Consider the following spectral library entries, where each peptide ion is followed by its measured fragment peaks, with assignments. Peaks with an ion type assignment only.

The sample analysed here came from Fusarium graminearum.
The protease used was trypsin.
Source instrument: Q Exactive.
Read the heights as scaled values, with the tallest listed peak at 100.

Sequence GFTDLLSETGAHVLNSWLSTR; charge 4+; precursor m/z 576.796
159.092	63	immonium W
171.077	5	internal-ST-H2O
175.119	18	y1
177.103	59	a2
187.087	6	b2-H2O
189.088	11	internal-ST
199.072	5	internal-TD-H2O
201.124	16	internal-LS
205.098	22	b2
217.082	25	internal-TD
229.119	7	internal-DL
237.134	5	internal-HV
259.141	6	y2-NH3
266.125	6	internal-GAH
276.168	8	y2
306.145	8	b3
330.167	16	internal-TDL
346.176	5	y3-NH3
363.199	83	y3
365.196	5	internal-GAHV
367.173	6	internal-TGAH
403.162	8	b4-H2O
421.173	5	b4
458.275	5	y4-H2O
459.259	5	y4-NH3
476.284	100	y4
488.253	5	internal-WLST
506.262	5	a5
516.246	9	b5-H2O
534.259	9	b5
606.830	8	y10²⁺
629.328	6	b6-H2O
647.338	4	b6
662.364	12	y5
721.385	8	y13²⁺
721.886	9	y13²⁺+i
749.394	11	y6
777.399	7	y14-NH3²⁺
820.411	5	y15-H2O²⁺
820.918	5	y15-H2O²⁺+i
821.415	6	y15-H2O²⁺+2i
829.420	15	y15²⁺
829.922	20	y15²⁺+i
863.437	18	y7
885.961	4	y16²⁺
886.465	7	y16²⁺+i
976.523	29	y8
1075.589	17	y9
1212.646	7	y10
Posterior probability: 99%

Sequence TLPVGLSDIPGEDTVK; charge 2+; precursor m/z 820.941
129.103	3	y1-H2O
130.087	4	y1-NH3
143.118	2	internal-GL-CO
147.113	6	y1
171.113	2	internal-GL
187.145	28	a2
197.129	27	b2-H2O
215.140	11	b2
246.182	2	y2
254.151	29	internal-PVG
284.124	4	internal-PGE
312.192	5	b3
347.232	5	y3
367.235	14	internal-LPVG
373.172	3	internal-GLSD
399.151	9	internal-PGED
450.272	5	b5-H2O
454.270	5	internal-PVGLS
462.258	6	y4
500.201	4	internal-PGEDT
563.358	3	b6-H2O
569.296	19	internal-PVGLSD
591.297	2	y5
599.271	6	internal-PGEDTV
648.325	3	y6
713.878	27	y14²⁺
727.367	5	y7-H2O
745.375	100	y7
840.448	2	y8-H2O
858.459	22	y8
973.490	14	y9
1060.519	44	y10
1173.609	8	y11
1212.618	3	y12-H2O
1230.626	50	y12
1329.687	9	y13
1426.750	9	y14
Posterior probability: 99%

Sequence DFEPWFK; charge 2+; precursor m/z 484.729
70.066	10	immonium P
84.045	2	immonium E-H2O
84.082	5	immonium K-NH3
88.040	5	a1
102.056	6	immonium E
120.081	43	immonium F
129.103	11	y1-H2O
130.087	4	y1-NH3
147.113	11	y1
159.092	12	immonium W
199.108	1	internal-EP-CO
209.092	1	internal-EP-H2O
227.103	1	internal-EP
235.108	100	a2
245.093	5	b2-H2O
249.124	3	internal-FE-CO
256.146	9	internal-PW-CO
263.103	14	b2
276.171	4	y2-H2O
277.118	2	internal-FE
284.140	18	internal-PW
289.161	2	y4²⁺
294.182	22	y2
306.160	4	internal-WF-CO
334.155	1	internal-WF
395.172	8	internal-EPW-H2O
413.182	1	internal-EPW
431.208	5	internal-PWF
480.262	8	y3
577.315	22	y4
688.346	13	y5-H2O
Posterior probability: 99%

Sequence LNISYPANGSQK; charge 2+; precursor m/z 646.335
129.103	13	y1-H2O
130.087	6	y1-NH3
136.076	16	immonium Y
141.103	3	internal-PA-CO
147.113	12	y1
169.098	4	internal-PA
183.113	15	internal-IS-H2O
200.140	20	a2
201.124	4	internal-IS
211.108	16	b2-NH3
223.107	3	internal-SY-CO
228.135	95	b2
251.103	3	internal-SY
283.140	4	internal-PAN
340.162	3	internal-PANG
341.220	7	b3
362.204	3	y3
410.241	7	b4-H2O
411.227	5	b4-NH3
419.230	11	y4
428.253	4	b4
533.266	13	y5
604.308	6	y6
683.348	8	y7-H2O
684.336	11	y7-NH3
701.360	100	y7
864.423	23	y8
934.433	5	y9-NH3
951.456	38	y9
1064.544	12	y10
Posterior probability: 99%

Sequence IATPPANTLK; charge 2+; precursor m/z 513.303
74.061	12	immonium T
84.082	7	immonium K-NH3
86.097	100	immonium L/I
129.103	10	y1-H2O
130.087	6	y1-NH3
147.113	11	y1
157.134	39	a2
169.097	2	internal-PA
171.113	21	internal-TP-CO
173.092	10	internal-AT
181.097	13	internal-TP-H2O
185.129	63	b2
199.108	11	internal-TP
260.198	2	y2
283.141	4	internal-PAN
286.177	11	b3
322.194	15	y6²⁺
361.248	3	y3
370.720	54	y7²⁺
380.193	4	internal-PPAN
384.189	6	internal-PANT
412.239	7	y8-H2O²⁺
447.760	11	y9-H2O²⁺
475.290	4	y4
481.241	9	internal-PPANT
497.273	3	internal-PANTL
546.326	5	y5
594.327	6	internal-PPANTL
625.370	4	y6-H2O
643.380	78	y6
722.420	5	y7-H2O
740.432	78	y7
841.489	11	y8
912.514	4	y9
Posterior probability: 99%

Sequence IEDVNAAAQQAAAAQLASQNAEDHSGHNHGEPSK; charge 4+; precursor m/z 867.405
243.134	35	b2
257.124	42	internal-QQ
271.140	26	internal-AAQ
285.155	15	internal-VNA
328.163	22	internal-AQQ
331.197	70	y3
342.176	16	internal-AAAQ
358.161	67	b3
399.199	23	internal-AAQQ
429.233	22	a4
457.227	20	b4
517.262	24	y5
571.275	16	b5
625.290	17	b6-NH3
642.313	48	b6
654.325	15	y6
696.329	22	b7-NH3
713.347	34	b7
768.366	15	y7
784.391	30	b8
863.852	18	y16-NH3²⁺
907.378	18	y17-NH3²⁺
915.887	47	y17²⁺
942.404	19	y18-H2O²⁺
942.907	33	y18-NH3²⁺
951.414	76	y18²⁺
951.914	100	y18²⁺+i
999.440	31	y19-NH3²⁺
1007.956	63	y19²⁺
1049.478	24	y10
1063.479	41	y20-NH3²⁺
1071.995	22	y20²⁺
1072.488	38	y20²⁺+i
1098.994	16	y21-NH3²⁺
1107.512	45	y21²⁺
1134.506	23	y22-NH3²⁺
1143.025	40	y22²⁺
1143.519	81	y22²⁺+i
1170.035	26	y23-NH3²⁺
1178.546	51	y23²⁺
1179.041	85	y23²⁺+i
1186.538	55	y11
1205.541	15	y24-NH3²⁺
1214.073	40	y24²⁺
1269.583	27	y25-NH3²⁺
1333.611	19	y26-NH3²⁺
Posterior probability: 99%